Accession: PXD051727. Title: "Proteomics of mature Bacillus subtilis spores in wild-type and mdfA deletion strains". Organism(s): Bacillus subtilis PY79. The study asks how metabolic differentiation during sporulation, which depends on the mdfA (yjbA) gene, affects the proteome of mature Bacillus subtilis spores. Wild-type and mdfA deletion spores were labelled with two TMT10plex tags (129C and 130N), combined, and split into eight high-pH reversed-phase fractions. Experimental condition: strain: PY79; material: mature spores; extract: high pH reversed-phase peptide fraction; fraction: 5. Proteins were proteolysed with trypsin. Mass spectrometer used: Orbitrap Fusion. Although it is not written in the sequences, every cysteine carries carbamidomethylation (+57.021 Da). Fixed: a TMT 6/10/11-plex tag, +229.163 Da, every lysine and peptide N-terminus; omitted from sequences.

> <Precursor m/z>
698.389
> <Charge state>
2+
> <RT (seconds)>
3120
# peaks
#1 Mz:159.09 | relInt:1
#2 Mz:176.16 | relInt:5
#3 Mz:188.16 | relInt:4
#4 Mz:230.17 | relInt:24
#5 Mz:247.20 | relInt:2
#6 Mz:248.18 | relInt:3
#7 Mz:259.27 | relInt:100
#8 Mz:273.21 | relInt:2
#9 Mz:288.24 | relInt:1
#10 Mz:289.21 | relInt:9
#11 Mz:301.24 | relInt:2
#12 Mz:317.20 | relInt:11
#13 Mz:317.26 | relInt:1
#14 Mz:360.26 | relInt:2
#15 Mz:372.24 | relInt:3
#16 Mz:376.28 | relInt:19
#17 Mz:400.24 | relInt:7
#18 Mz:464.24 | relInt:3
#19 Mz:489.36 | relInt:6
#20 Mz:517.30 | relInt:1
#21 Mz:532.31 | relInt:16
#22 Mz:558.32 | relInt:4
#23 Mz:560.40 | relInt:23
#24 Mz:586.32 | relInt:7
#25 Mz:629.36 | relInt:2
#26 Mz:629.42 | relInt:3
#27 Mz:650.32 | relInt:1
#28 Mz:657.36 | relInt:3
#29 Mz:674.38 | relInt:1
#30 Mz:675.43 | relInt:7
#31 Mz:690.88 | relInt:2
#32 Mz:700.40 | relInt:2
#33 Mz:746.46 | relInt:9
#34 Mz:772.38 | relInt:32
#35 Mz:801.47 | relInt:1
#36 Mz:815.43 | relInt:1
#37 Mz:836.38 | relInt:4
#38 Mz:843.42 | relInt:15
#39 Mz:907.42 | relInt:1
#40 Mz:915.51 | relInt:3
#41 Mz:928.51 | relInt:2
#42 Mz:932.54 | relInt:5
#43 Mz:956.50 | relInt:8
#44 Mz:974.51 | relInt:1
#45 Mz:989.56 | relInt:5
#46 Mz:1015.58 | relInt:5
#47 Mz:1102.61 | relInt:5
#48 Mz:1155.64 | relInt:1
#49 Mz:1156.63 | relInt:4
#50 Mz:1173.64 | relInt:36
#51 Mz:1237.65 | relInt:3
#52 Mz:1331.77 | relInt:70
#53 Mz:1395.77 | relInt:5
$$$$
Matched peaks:
159.09,immonium W
230.17,intact tag
289.21,a1
317.20,b1
376.28,y1
400.24,b2-CH4SO
464.24,b2
489.36,y2
560.40,y3
586.32,b3-CH4SO
650.32,b3
657.36,b4-CH4SO
675.43,y4
746.46,y5
772.38,b5-CH4SO
836.38,b5
843.42,b6-CH4SO
907.42,b6
915.51,y6-NH3
932.54,y6
956.50,b7-CH4SO
1015.58,y7-CH4SO
1395.77,p
Suggested sequence: SM(ox)WADAIK
Probability: 99%
Modifications: oxidation on M2; Calculated monoisotopic mass: 1394.7634 Da; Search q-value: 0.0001